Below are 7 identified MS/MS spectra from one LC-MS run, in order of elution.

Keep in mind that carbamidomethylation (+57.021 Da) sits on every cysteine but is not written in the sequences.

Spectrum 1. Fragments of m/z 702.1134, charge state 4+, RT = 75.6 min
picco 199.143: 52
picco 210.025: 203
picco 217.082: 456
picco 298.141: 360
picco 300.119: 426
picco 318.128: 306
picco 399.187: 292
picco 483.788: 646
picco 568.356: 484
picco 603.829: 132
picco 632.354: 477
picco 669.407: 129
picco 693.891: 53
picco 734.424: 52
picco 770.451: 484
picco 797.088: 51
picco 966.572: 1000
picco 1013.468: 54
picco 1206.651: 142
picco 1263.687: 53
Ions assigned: [(568.356, "y5+"), (669.407, "y6+"), (770.451, "y7+"), (966.572, "y9+"), (483.788, "y9++"), (1263.687, "y12+"), (632.354, "y12++"), (797.088, "y23+++"), (217.082, "b2+"), (318.128, "b3+"), (300.119, "b3-H2O+"), (399.187, "b4-H2O+"), (298.141, "internal-PAE")]
Leading candidate: SETVLSNNDKPSAQAPAEPVTTPPAKR [strong]
Mods: none; Formula: C119H197N35O43; Mass error: -2.1 ppm; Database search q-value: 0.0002; Protein's organism: Pseudomonas putida

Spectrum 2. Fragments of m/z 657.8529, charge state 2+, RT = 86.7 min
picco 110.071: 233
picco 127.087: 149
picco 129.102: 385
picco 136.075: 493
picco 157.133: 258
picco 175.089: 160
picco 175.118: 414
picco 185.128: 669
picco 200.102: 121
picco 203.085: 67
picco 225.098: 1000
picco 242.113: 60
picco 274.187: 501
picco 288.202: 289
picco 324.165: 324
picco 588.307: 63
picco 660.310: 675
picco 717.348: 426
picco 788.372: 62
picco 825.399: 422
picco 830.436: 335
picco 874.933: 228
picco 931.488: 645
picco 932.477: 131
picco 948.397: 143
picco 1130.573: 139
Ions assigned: [(175.118, "y1+"), (274.187, "y2+"), (588.307, "y5+"), (717.348, "y6+"), (830.436, "y7+"), (931.488, "y8+"), (1130.573, "y10+"), (185.128, "b2+"), (157.133, "a2+"), (200.102, "internal-AQ")]
Leading candidate: IAAQTLEQADVR [very strong]
Mods: none; Formula: C55H95N17O20; Mass error: -2.0 ppm; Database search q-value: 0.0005; Protein's organism: Pseudomonas putida

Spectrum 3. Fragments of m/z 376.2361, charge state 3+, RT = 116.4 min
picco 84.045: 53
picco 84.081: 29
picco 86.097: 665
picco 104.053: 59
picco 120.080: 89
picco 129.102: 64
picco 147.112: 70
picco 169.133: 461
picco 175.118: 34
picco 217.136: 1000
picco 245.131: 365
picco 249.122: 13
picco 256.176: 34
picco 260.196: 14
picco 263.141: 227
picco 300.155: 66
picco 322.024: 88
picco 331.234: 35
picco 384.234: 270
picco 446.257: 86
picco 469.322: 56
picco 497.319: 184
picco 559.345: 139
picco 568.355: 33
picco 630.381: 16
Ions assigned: [(147.112, "y1+"), (260.196, "y2+"), (331.234, "y3+"), (446.257, "y4+"), (559.345, "y5+"), (630.381, "y6+"), (256.176, "b2+"), (384.234, "b3+"), (497.319, "b4+"), (568.355, "b5+"), (129.102, "y1-H2O+"), (120.080, "b2-NH3++"), (469.322, "a4+"), (300.155, "internal-ALD"), (84.045, "immonium Q-NH3"), (84.081, "immonium K-NH3"), (86.097, "immonium L/I")]
Leading candidate: RVQLALDALK [very strong]
Mods: none; Formula: C50H91N15O14; Mass error: -0.5 ppm; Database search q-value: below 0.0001; Protein's organism: Pseudomonas putida

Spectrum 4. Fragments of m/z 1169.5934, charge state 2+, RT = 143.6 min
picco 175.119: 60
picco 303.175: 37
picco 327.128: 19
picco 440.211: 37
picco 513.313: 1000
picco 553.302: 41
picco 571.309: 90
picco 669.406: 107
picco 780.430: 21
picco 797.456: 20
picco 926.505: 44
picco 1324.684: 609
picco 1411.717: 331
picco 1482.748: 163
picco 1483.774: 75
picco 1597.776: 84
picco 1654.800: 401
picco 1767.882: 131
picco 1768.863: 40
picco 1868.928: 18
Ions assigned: [(175.119, "y1+"), (303.175, "y2+"), (513.313, "y4+"), (669.406, "y6+"), (797.456, "y7+"), (926.505, "y8+"), (1324.684, "y12+"), (1411.717, "y13+"), (1482.748, "y14+"), (1597.776, "y15+"), (1654.800, "y16+"), (1767.882, "y17+"), (1868.928, "y18+"), (571.309, "b5+"), (780.430, "y7-NH3+"), (553.302, "b5-H2O+")]
Leading candidate: LIDQTLGDASPSDVEQGVPIQR [very strong]
Mods: none; Formula: C99H164N28O37; Mass error: -3.8 ppm; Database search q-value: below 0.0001; Protein's organism: Pseudomonas putida

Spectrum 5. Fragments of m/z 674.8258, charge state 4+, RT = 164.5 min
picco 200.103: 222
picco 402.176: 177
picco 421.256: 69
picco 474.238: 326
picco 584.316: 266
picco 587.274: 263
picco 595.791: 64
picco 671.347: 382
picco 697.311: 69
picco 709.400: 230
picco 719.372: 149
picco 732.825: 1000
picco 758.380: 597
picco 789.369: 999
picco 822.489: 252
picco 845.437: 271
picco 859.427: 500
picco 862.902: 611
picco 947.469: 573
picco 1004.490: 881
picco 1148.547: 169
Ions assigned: [(421.256, "y3+"), (584.316, "y4+"), (671.347, "y5+"), (758.380, "y6+"), (859.427, "y7+"), (697.311, "b13++"), (732.825, "b14++"), (789.369, "b15++"), (862.902, "b16++"), (1004.490, "b19-H2O++")]
Leading candidate: AGQNRTPEGEHSEALFLTSSYVFR [strong]
Mods: none; Formula: C118H178N34O39; Mass error: -9.2 ppm; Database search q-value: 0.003; Protein's organism: Pseudomonas putida

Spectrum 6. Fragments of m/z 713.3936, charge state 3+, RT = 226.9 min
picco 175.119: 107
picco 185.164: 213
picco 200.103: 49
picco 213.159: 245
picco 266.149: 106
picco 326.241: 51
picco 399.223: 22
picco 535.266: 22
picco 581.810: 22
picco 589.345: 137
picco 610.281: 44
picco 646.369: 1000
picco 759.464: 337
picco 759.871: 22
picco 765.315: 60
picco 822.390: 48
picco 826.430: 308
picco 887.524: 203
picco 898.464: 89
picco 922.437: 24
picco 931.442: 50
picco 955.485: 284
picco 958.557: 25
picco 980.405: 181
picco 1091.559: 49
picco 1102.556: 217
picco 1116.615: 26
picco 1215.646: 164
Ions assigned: [(175.119, "y1+"), (589.345, "y5+"), (646.369, "y6+"), (759.464, "y7+"), (887.524, "y8+"), (958.557, "y9+"), (1116.615, "y11+"), (399.223, "b4+"), (826.430, "b8+"), (1091.559, "b11-H2O+"), (200.103, "internal-QA")]
Leading candidate: LGVEIDQAPVSAAQLGGMLLR [strong]
Mods: none; Formula: C93H160N26O29S; Mass error: +1.1 ppm; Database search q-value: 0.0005; Protein's organism: Pseudomonas putida

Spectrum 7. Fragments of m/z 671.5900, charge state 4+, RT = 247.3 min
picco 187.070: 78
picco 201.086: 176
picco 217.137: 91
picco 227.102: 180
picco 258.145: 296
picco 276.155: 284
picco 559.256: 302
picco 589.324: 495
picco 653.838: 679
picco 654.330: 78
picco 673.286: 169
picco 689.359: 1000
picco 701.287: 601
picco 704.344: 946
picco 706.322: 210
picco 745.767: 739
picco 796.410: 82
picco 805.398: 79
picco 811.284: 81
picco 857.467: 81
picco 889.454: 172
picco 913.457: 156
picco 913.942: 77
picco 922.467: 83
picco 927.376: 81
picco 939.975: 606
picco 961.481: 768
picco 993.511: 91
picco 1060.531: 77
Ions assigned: [(922.467, "y8+"), (993.511, "y9+"), (589.324, "y11++"), (653.838, "y12++"), (689.359, "y13++"), (796.410, "y15++"), (889.454, "y17++"), (939.975, "y18++"), (559.256, "b5+"), (706.322, "b6+"), (805.398, "b7+"), (217.137, "a2+"), (187.070, "internal-GE"), (201.086, "internal-AE"), (258.145, "internal-VTG")]
Leading candidate: LMGEQFVTGETIAEALANASRFEAK [strong]
Mods: none; Formula: C117H187N31O39S; Mass error: -0.5 ppm; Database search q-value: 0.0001; Protein's organism: Pseudomonas putida

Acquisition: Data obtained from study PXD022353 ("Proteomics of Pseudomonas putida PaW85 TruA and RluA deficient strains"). Sample species: Pseudomonas putida KT2440. Recorded for this sample: strain: PaW85 (KT2440 isogenic); material: whole cells; genotype: wild type; medium: M9 glucose + casamino acids; time: mid-log phase. The peptides come from proteins digested with trypsin. These spectra were measured on LTQ Orbitrap XL.